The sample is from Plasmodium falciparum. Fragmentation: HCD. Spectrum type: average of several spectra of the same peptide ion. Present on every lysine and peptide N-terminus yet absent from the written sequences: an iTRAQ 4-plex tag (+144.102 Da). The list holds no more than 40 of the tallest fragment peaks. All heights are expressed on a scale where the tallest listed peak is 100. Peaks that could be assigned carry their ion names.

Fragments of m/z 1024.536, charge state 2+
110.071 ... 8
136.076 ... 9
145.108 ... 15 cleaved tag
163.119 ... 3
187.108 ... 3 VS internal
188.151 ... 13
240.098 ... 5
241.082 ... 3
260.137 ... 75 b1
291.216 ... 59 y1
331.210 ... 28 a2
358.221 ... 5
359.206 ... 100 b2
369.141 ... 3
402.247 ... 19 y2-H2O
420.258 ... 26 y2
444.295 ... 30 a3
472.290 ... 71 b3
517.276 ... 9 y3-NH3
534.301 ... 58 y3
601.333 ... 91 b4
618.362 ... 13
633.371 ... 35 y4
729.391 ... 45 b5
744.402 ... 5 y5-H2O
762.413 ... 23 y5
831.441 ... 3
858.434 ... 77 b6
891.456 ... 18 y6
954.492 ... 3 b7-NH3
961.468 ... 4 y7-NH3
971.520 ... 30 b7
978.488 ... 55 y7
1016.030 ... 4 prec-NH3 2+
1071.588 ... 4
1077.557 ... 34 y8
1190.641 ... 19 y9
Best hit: DVIEQEIVSEEVNEK
Probability correct: 99%
PTMs: only the fixed ones; Bonds covered: 14 of 14